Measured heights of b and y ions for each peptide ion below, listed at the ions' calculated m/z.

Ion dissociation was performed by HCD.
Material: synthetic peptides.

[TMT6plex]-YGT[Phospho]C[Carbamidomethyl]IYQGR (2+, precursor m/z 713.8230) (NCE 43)
175.12 100 y1+
232.14 38 y2+
360.20 27 y3+
393.23 51 b1+
450.26 28 b2+
523.26 31 y4+
631.27 2 b3+
636.35 14 y5+
791.30 2 b4+
796.38 28 y6+
904.38 2 b5+

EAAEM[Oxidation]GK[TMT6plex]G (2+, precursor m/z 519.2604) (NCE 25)
201.09 26 b2+
272.12 11 b3+
319.18 39 y4++
383.70 25 y5++
401.17 11 b4+
419.22 56 y6++
433.30 15 y2+
454.74 7 y7++
481.74 23 b7++
490.32 100 y3+
637.35 60 y4+
766.40 22 y5+
837.43 10 y6+

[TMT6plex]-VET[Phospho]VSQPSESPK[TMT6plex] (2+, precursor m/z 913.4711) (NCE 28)
329.24 9 b1+
376.28 4 y1+
458.28 14 b2+
473.33 26 y2+
560.36 15 y3+
639.30 2 b3+
689.40 2 y4+
738.36 3 b4+
776.44 1 y5+
825.40 3 b5+
873.49 100 y6+
953.45 13 b6+
1001.55 5 y7+
1088.58 19 y8+
1187.65 13 y9+
1266.58 2 b9+
1368.66 2 y10+